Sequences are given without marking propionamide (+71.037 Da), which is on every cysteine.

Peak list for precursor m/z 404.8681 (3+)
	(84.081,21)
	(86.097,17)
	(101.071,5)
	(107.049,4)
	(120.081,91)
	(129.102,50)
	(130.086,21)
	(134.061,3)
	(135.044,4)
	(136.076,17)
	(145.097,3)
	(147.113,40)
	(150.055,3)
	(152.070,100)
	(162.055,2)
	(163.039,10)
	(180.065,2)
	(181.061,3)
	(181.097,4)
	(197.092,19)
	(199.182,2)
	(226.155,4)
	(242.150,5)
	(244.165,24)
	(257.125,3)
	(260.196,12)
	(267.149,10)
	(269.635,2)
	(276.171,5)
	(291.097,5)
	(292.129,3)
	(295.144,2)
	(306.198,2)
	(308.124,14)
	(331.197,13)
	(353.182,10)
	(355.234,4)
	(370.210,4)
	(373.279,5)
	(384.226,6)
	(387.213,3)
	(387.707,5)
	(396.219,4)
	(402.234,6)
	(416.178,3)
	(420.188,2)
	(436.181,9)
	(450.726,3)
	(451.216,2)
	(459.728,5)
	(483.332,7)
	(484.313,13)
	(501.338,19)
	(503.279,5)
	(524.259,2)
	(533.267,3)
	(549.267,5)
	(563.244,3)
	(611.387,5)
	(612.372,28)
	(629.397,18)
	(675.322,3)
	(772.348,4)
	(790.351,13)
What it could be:
- FFKN[Deamidated]GDTASPK: almost certain
PTMs: deamidation on N4; Molecular formula: C55H81N13O18; Error: +0.2 ppm; Matched intensity: 46%; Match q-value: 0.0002; Organism: Bos taurus; Stretches of unproven order: G5-D6
Ions assigned: imm K-NH3 (84.08); imm F (120.08); y1-H2O (129.10); y1-NH3 (130.09); y1 (147.11); y2-H2O (226.16); y2 (244.17); a2 (267.15); b4²⁺ (269.64); b2 (295.14); y3 (331.20); y4-H2O (384.23); y4 (402.23); internal KN[Deamidated]GD (416.18); y9-H2O²⁺ (450.73); y9-NH3²⁺ (451.22); y9²⁺ (459.73); y5 (503.28); y10-H2O²⁺ (524.26); y10²⁺ (533.27); y7 (675.32); y8-H2O (772.35); y8 (790.35)

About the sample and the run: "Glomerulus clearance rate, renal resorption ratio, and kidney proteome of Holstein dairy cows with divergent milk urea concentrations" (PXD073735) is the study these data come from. In terms of species, the sample is from Bos taurus. The sample: strain: German Holstein; material: kidney cortex and medulla; medium: total mixed ration, 15% crude protein. The enzyme used for digestion was trypsin. The mass spectrometer used for acquisition was Q Exactive HF.